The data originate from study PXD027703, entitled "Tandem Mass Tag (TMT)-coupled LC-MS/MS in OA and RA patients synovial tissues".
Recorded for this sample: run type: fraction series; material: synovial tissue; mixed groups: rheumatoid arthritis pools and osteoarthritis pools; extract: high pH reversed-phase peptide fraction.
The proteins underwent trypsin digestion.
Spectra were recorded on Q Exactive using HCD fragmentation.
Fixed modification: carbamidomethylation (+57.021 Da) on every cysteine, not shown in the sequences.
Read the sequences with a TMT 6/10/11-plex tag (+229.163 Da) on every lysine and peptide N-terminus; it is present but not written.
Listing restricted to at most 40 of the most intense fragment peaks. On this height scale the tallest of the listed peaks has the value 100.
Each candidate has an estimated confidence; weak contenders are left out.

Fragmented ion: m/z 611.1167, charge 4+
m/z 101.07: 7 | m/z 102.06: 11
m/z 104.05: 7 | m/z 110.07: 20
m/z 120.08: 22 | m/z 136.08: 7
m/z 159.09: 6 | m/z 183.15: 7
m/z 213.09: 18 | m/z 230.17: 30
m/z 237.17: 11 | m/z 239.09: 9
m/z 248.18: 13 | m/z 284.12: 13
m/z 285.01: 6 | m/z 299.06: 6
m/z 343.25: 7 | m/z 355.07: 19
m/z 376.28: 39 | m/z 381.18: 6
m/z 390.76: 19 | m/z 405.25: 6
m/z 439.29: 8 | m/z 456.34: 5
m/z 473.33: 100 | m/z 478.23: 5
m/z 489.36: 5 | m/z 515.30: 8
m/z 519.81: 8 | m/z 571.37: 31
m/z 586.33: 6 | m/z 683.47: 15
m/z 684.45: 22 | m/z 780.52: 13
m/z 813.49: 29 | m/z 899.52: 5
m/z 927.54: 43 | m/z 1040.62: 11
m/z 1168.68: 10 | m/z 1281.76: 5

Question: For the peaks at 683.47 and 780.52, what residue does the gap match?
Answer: The observed gap, 97.05, agrees with the residue mass of proline (P), 97.05.

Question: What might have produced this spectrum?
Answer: LLDLENIQIPDAPPPIPK (firm, 99%)

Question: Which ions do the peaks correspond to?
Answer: Q immonium = 101.07 | E immonium = 102.06 | PD internal = 213.09 | cleaved tag = 230.17 | y2²⁺ = 237.17 | PDA internal = 284.12 | b1 = 343.25 | y1 = 376.28 | PDAP internal = 381.18 | y5²⁺ = 390.76 | PPPI internal = 405.25 | y6²⁺ = 439.29 | b2 = 456.34 | y2 = 473.33 | PDAPP internal = 478.23 | b3 = 571.37 | y4 = 683.47 | b4 = 684.45 | y5 = 780.52 | b5 = 813.49 | b6 = 927.54 | b7 = 1040.62 | b8 = 1168.68 | b9 = 1281.76

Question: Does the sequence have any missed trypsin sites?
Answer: No site was missed.

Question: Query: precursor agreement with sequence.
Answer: The calculated m/z equals 611.1159; accordingly, the error equals +1.2 ppm.

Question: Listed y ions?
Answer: y1, y2, y4, y5 and y6.